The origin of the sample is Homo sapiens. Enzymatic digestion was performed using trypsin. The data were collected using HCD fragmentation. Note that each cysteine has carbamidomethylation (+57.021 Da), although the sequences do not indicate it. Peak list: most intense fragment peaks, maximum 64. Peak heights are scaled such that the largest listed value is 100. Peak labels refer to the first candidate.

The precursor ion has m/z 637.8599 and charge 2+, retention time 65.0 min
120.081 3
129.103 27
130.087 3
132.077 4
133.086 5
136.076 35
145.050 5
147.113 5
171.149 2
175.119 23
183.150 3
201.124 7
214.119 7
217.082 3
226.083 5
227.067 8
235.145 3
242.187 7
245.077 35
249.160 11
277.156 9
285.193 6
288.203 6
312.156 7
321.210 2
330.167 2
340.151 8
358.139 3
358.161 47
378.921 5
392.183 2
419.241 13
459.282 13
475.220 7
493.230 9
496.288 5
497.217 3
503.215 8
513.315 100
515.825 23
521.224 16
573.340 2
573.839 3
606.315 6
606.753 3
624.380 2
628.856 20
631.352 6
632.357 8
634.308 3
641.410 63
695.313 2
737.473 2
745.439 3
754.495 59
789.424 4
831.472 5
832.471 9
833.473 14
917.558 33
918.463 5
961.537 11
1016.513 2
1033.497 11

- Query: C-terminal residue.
  R = arginine.

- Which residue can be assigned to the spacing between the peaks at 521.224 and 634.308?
  Measured gap 113.084 versus residue mass 113.084: a match to leucine or isoleucine (L/I).

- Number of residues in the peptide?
  It has 10 residues.

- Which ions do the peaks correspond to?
  y4 at 513.32, y5 at 641.41, y6 at 754.50, b3 at 358.16, b2 at 245.08, immonium Y at 136.08, y7 at 917.56, y8²⁺ at 515.83, y1 at 175.12, parent-H2O²⁺ at 628.86, b4 at 521.22, y7²⁺ at 459.28, LY-CO internal at 249.16, LY internal at 277.16, a4 at 493.23, b3-H2O at 340.15, b2-H2O at 227.07, b4-H2O at 503.22, LK internal at 242.19, a5 at 606.32, y4-NH3 at 496.29, b5 at 634.31, y9²⁺ isotope at 573.84, a2 at 217.08, y6-NH3 at 737.47, DLY internal at 392.18, y9²⁺ at 573.34, y5-NH3 at 624.38, a3 at 330.17, y5²⁺ at 321.21

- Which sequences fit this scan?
  - EDLYLKPIQR (almost certain)

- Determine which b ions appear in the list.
  b2, b3, b4 and b5.